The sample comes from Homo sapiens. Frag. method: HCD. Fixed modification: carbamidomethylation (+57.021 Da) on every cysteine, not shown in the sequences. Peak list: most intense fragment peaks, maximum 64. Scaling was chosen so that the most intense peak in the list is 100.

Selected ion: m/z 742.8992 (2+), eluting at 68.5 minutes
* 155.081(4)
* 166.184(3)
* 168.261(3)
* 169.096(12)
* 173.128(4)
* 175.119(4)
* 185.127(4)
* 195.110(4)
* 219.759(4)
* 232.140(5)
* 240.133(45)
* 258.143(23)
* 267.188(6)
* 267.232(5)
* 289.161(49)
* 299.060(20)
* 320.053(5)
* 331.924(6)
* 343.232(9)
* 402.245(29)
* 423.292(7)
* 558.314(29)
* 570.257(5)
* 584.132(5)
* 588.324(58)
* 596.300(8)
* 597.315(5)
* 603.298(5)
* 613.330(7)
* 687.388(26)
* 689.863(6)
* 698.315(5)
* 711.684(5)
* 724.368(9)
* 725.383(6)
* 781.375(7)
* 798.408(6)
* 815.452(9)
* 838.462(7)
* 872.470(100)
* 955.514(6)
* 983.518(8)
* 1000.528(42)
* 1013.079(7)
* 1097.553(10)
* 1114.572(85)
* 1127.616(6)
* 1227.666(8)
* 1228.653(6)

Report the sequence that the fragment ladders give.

The neutral mass calculated from the precursor m/z 742.8992 and charge 2+ is 1483.784 Da.

Stepping through the y ions from the C-terminus, beginning from water plus a proton (19.018):
y1 175.119: +156.101 = R
y2 232.140: +57.021 = G
y3 289.161: +57.021 = G
y4 402.245: +113.084 = L/I
y5 588.324: +186.079 = W
y6 687.388: +99.064 = V
y7 815.452: +128.064 = Q
y8 872.470: +57.018 = G
y9 1000.528: +128.058 = Q
y10 1114.572: +114.044 = N
y11 1227.666: +113.094 = L/I
Last y ion to whole peptide (MH+): 257.13 = possibly A + W, or E + K (order not shown)

b series from the N-terminal end, starting value H+ (1.007):
b ion 258.143: +257.136 = possibly A + W, or E + K, or R + T (order not shown)
b ion 613.330: +355.187 = a gap, left open
b ion 798.408: +185.078 = possibly A + N, or G + Q (order not shown)

What the steps support is (257.136 Da)LNQGQVWLGGR; they leave the rest open. L is written for L/I.

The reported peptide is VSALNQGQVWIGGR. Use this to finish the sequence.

257.136: VSA, 257.138 by calculation
Total: 1483.790 Da calculated, 1483.784 Da from the precursor.

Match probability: 0.99
Peak identities: 175.12 y1 +R, 232.14 y2 +G, 289.16 y3 +G, 402.25 y4 +I, 588.32 y5 +W, 687.39 y6 +V, 815.45 y7 +Q, 872.47 y8 +G, 1000.53 y9 +Q, 1114.57 y10 +N, 1227.67 y11 +L, 258.14 b3 +VSA, 613.33 b6 +LNQ, 798.41 b8 +GQ, 1097.55 y10-17, 169.10 b2-18, 240.13 b3-18, 596.30 b6-17, 781.38 b8-17, 185.13 int(AL)